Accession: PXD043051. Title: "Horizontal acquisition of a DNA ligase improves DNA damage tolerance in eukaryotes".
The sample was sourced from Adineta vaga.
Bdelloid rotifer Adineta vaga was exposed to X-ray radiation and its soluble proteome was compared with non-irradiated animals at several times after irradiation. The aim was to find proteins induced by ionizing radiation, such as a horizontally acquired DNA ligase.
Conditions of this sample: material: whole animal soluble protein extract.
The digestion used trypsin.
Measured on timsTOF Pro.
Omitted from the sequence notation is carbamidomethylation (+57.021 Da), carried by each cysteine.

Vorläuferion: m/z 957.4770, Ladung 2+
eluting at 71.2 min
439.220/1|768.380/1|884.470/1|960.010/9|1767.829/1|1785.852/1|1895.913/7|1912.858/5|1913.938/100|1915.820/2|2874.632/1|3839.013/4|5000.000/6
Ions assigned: 439.220 [y3 +YEK] | 768.380 [y6 +DIT] | 1785.852 [y15] | 884.470 [b8] | 1767.829 [b15] | 1913.938 [p]
Candidates:
* KPSEISEIFDDITYEK: 0.90
Modifications: none
Monoisotopic mass: 1912.9306 Da
Matched intensity: 76%
Bonds covered: 5 of 15
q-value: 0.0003
Residues the ladder does not order: P2-I8, F9-D10, D11-T13, Y14-E15